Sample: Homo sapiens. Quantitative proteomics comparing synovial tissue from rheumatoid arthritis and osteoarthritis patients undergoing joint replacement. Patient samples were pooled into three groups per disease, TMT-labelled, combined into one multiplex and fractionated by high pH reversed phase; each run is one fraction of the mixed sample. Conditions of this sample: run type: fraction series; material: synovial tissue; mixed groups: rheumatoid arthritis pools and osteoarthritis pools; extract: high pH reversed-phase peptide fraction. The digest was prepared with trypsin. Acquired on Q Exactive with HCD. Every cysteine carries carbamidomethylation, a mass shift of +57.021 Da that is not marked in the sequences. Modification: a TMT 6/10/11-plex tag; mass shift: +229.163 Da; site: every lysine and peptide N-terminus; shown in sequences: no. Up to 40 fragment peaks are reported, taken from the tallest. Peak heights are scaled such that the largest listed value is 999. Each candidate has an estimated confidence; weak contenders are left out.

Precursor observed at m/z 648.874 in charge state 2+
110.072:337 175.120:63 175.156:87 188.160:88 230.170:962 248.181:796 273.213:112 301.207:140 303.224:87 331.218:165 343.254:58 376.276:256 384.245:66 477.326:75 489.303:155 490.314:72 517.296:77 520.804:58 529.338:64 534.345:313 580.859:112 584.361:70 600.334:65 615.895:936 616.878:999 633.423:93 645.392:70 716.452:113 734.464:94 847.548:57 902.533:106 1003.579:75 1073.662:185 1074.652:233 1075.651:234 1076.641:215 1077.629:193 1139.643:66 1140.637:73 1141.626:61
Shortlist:
- TWM(ox)VGTK (0.99)
Calculated monoisotopic mass: 1295.7313 Da | Explained intensity: 42% | Bonds covered: 5 of 6 | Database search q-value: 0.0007 | Protein match: EH domain-containing protein 2 (EHD2, Q9NZN4) | Location: 474-480 | Organism: Homo sapiens | Neutral mass: 1295.733 Da
Fragment matches:
110.072 337 unassigned
175.120 63 unassigned
175.156 87 unassigned
188.160 88 unassigned
230.170 962 intact tag
248.181 796 unassigned
273.213 112 unassigned
301.207 140 unassigned
303.224 87 a1
331.218 165 b1
343.254 58 unassigned
376.276 256 y1
384.245 66 unassigned
477.326 75 y2
489.303 155 a2
490.314 72 unassigned
517.296 77 b2
520.804 58 unassigned
529.338 64 unassigned
534.345 313 y3
580.859 112 unassigned
584.361 70 unassigned
600.334 65 b3-64
615.895 936 unassigned
616.878 999 prec-64(2+)
633.423 93 unassigned
645.392 70 unassigned
716.452 113 y5-64
734.464 94 unassigned
847.548 57 unassigned
902.533 106 y6-64
1003.579 75 unassigned
1073.662 185 unassigned
1074.652 233 unassigned
1075.651 234 unassigned
1076.641 215 unassigned
1077.629 193 unassigned
1139.643 66 unassigned
1140.637 73 unassigned
1141.626 61 unassigned